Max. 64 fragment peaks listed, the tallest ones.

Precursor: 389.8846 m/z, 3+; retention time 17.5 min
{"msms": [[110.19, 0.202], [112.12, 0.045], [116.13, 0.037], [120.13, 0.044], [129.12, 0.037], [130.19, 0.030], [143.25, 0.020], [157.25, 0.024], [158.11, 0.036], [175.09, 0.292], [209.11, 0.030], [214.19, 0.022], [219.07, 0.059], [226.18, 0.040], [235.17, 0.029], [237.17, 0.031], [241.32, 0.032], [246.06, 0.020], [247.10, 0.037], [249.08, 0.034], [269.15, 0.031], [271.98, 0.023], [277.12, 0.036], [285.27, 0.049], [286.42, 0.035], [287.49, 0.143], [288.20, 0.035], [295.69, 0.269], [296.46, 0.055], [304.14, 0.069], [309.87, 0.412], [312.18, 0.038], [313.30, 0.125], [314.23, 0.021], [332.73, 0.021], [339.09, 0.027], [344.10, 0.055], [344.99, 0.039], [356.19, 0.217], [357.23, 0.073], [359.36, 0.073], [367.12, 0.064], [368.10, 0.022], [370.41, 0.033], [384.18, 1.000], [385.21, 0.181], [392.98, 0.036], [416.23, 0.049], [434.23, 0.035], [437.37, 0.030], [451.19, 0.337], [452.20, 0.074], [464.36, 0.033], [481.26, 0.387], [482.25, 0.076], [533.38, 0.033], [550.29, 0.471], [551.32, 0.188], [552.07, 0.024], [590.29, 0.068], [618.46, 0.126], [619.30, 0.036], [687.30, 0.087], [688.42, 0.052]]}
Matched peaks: 175.09 [y1], 304.14 [y2], 451.19 [y3], 550.29 [y4], 687.30 [y5], 214.19 [b2], 481.26 [b5], 618.46 [b6], 309.87 [b6++], 158.11 [y1-NH3], 129.12 [a1], 356.19 [a4], 110.19 [immonium H], 120.13 [immonium F], 452.20 [y3 isotope], 482.25 [b5 isotope], 551.32 [y4 isotope], 619.30 [b6 isotope]
Interpretation: RGVAPHVFER
Chance of being right: 99%
Theoretical neutral mass: 1166.6309 Da | Explained intensity: 49% | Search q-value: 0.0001 | Order not shown by the fragments: R1-G2, V3-P5

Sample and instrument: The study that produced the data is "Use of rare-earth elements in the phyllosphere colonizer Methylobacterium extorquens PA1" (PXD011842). Taxonomy: Methylorubrum extorquens PA1. Conditions of this sample: strain: PA1; material: bacterial cells. The protease here was trypsin. The instrument in this experiment was Orbitrap Fusion; ions were fragmented by HCD. Fragments were measured at unit resolution, so match them within 0.5 m/z.